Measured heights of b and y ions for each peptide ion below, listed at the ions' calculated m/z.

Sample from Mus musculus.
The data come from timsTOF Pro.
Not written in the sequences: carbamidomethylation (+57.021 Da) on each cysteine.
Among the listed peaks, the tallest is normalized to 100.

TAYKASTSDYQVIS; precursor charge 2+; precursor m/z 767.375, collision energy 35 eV
318.202 40 y3
446.261 28 y4
464.250 28 b4
535.287 13 b5
622.320 42 b6
723.367 31 b7
810.399 50 b8
811.383 45 y7
912.431 6 y8
925.426 100 b9
1070.500 12 y10
1088.490 74 b10

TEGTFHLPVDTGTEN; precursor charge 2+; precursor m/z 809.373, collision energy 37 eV
363.151 69 y3
389.167 66 b4
420.173 79 y4
521.220 72 y5
536.235 22 b5
636.247 70 y6
673.294 57 b6
735.316 87 y7
786.378 100 b7
832.368 71 y8
883.431 61 b8
945.452 54 y9
982.499 61 b9
1082.511 48 y10
1097.526 55 b10

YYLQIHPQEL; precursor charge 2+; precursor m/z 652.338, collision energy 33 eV
327.134 58 b2
389.203 17 y3
440.218 24 b3
486.256 87 y4
568.277 26 b4
623.315 41 y5
681.361 28 b5
736.399 44 y6
818.420 27 b6
864.457 55 y7
915.472 2 b7
977.541 100 y8
1043.531 7 b8

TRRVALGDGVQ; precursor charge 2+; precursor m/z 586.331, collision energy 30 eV
414.257 74 b3
418.193 44 y4
475.215 66 y5
513.326 10 b4
588.299 59 y6
659.336 68 y7
697.447 43 b6
758.404 64 y8
869.495 100 b8
914.505 45 y9
926.517 54 b9
1025.585 54 b10

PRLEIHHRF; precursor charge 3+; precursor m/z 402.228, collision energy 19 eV
298.656 19 y4²⁺
322.187 17 y2
355.198 34 y5²⁺
373.719 21 b6²⁺
442.248 17 b7²⁺
459.246 100 y3
476.262 20 y7²⁺
496.288 57 b4
554.312 26 y8²⁺
596.305 96 y4
609.372 44 b5
709.389 12 y5
746.431 20 b6
838.432 8 y6

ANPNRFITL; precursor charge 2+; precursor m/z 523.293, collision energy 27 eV
346.234 14 y3
553.284 25 b5
649.403 19 y5
700.353 13 b6
763.446 16 y6
813.437 35 b7
860.499 100 y7
914.484 10 b8
974.542 12 y8